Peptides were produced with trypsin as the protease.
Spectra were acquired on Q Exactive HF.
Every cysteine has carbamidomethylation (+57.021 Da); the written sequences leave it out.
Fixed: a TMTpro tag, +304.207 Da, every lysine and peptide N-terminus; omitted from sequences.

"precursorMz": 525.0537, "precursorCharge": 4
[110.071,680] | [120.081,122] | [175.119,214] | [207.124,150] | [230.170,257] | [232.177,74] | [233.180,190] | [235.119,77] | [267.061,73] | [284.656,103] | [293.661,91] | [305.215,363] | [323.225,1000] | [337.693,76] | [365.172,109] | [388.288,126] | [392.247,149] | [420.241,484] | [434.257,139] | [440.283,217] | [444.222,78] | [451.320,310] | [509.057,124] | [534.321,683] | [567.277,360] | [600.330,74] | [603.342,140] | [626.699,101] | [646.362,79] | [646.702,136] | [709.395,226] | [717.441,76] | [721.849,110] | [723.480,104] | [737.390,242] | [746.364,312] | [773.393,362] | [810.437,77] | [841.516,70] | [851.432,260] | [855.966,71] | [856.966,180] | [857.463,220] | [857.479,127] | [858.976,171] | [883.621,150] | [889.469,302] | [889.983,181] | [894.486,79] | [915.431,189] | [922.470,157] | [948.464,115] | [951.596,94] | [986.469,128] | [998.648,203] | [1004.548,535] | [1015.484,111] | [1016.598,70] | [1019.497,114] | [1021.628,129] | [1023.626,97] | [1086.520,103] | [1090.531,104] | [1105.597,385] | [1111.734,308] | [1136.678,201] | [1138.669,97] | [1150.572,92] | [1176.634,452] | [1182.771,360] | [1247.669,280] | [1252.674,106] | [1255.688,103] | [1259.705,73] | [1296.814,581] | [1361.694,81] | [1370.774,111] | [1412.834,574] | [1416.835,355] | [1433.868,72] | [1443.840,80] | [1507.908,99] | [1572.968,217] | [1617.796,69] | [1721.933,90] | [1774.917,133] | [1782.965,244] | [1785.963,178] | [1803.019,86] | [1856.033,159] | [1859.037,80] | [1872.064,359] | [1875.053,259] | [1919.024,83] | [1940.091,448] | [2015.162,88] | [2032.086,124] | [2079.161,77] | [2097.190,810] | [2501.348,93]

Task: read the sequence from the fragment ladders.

The precursor sits at m/z 525.0537 with charge 4+, so the neutral mass is 2096.186 Da.

y ladder, starting at 19.018 for water plus a proton, read from the C-terminus:
y1 451.320: +432.302 = K(+304.21)
y2 883.621: +432.301 = K(+304.21)
y3 998.648: +115.027 = D
y4 1111.734: +113.086 = L/I
y5 1182.771: +71.037 = A
y6 1296.814: +114.043 = N
y7 1433.868: +137.054 = H
Last y -> MH+ (whole peptide): 663.32 = residues left unassigned

Reading from the N-terminal end, the b series starts at a proton (1.007):
b1 420.241: +419.234 = D with the terminal +304.21
b2 567.277: +147.036 = M(+15.99)
b 915.431: +348.154 = residues left unassigned
b 986.469: +71.038 = A

Joining the ladders at b 567.277 and y 1433.868: 97.06 = P

With a calculated mass of 2096.187 Da, DM(ox)PHNALDKK is the matched peptide. The steps do not tell L from I, so the letters chosen there are not shown by the ladders.

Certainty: 99%
Identified fragments: 110.071 = imm(H), 305.215 = whole tag, 392.247 = a(1), 420.241 = b(1), 451.320 = y(1), 509.057 = p-64^4, 567.277 = b(2), 600.330 = b(3)-64, 717.441 = y(7)^2, 737.390 = b(4)-64, 851.432 = b(5)-64, 883.621 = y(2), 915.431 = b(5), 922.470 = b(6)-64, 986.469 = b(6), 998.648 = y(3), 1111.734 = y(4), 1182.771 = y(5), 1296.814 = y(6), 1416.835 = y(7)-17, 1433.868 = y(7), 2097.190 = p